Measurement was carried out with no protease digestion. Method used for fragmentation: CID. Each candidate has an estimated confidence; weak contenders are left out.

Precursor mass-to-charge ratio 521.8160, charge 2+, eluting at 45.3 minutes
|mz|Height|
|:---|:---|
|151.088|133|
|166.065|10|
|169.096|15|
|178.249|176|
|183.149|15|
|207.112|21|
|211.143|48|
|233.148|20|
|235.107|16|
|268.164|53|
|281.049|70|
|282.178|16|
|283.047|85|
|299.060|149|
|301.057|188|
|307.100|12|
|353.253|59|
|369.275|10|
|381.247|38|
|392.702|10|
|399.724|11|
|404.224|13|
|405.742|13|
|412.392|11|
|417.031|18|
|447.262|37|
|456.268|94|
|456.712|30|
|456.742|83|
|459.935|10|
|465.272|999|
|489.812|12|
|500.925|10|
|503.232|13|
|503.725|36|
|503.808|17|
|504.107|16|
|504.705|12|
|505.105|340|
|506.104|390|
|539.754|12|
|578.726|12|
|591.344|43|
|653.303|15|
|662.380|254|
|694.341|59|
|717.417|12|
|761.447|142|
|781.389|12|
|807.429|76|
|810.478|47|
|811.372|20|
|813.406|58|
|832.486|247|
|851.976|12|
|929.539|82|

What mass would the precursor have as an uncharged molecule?
Neutral mass: 1041.617 Da; formula: (m/z − 1.00728) × 2.

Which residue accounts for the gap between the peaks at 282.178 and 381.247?
The two peaks differ by 99.069; this matches valine (V), residue mass 99.068.

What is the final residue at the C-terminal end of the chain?
Leucine or isoleucine, i.e. L/I.

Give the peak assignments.
465.272 [y9 2+] | 662.380 [y6] | 832.486 [y8] | 761.447 [y7] | 456.268 [b9 2+] | 929.539 [y9] | 353.253 [a4] | 268.164 [PAV internal] | 211.143 [b2] | 810.478 [b8] | 591.344 [y5] | 381.247 [b4] | 447.262 [b9-H2O 2+] | 233.148 [y2] | 282.178 [b3] | 183.149 [a2] | 169.096 [PA internal] | 405.742 [b8 2+]

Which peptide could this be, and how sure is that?
IPAVARTTTL
Chance of being right: 0.99

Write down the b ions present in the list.
b2, b3, b4, b8 and b9.